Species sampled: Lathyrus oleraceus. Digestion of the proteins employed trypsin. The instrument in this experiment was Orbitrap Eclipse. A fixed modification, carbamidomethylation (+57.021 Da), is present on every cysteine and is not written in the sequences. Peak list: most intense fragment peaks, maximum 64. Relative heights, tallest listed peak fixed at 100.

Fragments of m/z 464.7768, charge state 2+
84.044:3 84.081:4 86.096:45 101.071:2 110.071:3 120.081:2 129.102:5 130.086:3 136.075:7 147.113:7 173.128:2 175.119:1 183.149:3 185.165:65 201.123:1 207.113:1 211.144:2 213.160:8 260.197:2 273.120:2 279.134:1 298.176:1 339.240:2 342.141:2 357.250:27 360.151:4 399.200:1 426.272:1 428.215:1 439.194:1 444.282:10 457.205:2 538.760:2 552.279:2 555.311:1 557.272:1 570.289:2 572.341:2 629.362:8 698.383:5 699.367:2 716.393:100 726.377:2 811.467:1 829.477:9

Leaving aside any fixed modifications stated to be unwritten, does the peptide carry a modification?
No reportable modification.

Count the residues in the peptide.
The peptide has 9 residues.

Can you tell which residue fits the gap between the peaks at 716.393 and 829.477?
The step is 113.084; leucine or isoleucine (L/I) has residue mass 113.084 and matches it.

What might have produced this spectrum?
  VISGQSPLK | almost certain

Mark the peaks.
147.113 -> y1, 260.197 -> y2, 357.250 -> y3, 444.282 -> y4, 572.341 -> y5, 629.362 -> y6, 716.393 -> y7, 829.477 -> y8, 213.160 -> b2, 129.102 -> y1-H2O, 130.086 -> y1-NH3, 339.240 -> y3-H2O, 426.272 -> y4-H2O, 555.311 -> y5-NH3, 698.383 -> y7-H2O, 699.367 -> y7-NH3, 811.467 -> y8-H2O, 185.165 -> a2, 173.128 -> int. IS-CO, 183.149 -> int. PL-CO, 201.123 -> int. IS, 211.144 -> int. PL, 273.120 -> int. SGQ, 298.176 -> int. SPL, 360.151 -> int. SGQS, 84.044 -> immonium Q-NH3, 84.081 -> immonium K-NH3, 86.096 -> immonium L/I, 101.071 -> immonium Q

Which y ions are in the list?
y1, y2, y3, y4, y5, y6, y7 and y8.

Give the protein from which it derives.
Plastoglobulin-1, chloroplastic (PG1, Q9ZP40, Pisum sativum), residues 307 to 315.

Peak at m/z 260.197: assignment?
mz=260.197; ion=y2; description=the last 2 residues (LK), charge 1+